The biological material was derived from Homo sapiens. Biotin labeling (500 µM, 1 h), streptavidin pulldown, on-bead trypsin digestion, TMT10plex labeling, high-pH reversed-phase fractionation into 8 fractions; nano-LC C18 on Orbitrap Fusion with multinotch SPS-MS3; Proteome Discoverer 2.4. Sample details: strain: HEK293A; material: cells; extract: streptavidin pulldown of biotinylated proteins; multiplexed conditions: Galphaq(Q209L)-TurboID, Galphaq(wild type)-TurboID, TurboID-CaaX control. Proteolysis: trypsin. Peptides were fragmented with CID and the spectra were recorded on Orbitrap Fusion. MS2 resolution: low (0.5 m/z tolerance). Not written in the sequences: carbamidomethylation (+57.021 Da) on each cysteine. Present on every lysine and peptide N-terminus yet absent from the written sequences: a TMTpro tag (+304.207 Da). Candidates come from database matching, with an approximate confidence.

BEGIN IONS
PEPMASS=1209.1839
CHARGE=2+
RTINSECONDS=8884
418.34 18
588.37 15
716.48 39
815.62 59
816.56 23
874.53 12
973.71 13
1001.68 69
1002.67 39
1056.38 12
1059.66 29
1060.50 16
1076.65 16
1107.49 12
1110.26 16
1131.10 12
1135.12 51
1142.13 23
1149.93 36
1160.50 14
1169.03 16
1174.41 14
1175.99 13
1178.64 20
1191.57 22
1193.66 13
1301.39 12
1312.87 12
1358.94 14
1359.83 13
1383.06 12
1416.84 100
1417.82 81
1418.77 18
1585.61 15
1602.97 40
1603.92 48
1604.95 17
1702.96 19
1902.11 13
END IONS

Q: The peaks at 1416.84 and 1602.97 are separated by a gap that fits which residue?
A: Delta = 186.13; match: tryptophan (W) (residue mass 186.08).

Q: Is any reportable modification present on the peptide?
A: No, none to report.

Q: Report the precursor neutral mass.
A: 2416.353 Da, found by subtracting 1.00728 from the m/z and multiplying the difference by 2.

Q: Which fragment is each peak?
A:
874.53 y4
1059.66 y6
1416.84 y9
1602.97 y10
418.34 b1
588.37 b3
716.48 b4
815.62 b5
1001.68 b6
1358.94 b9
973.71 a6
816.56 b5 iso1
1060.50 y6 iso1
1359.83 b9 iso1
1417.82 y9 iso1
1603.92 y10 iso1

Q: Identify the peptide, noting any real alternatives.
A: IVAQVWPFLGQYMEK - almost certain, 99%

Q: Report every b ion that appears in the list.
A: b1, b3, b4, b5, b6 and b9.

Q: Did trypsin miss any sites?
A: No.

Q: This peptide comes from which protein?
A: Extended synaptotagmin-1 (ESYT1, Q9BSJ8), residues 145 to 159.

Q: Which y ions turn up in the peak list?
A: y4, y6, y9 and y10.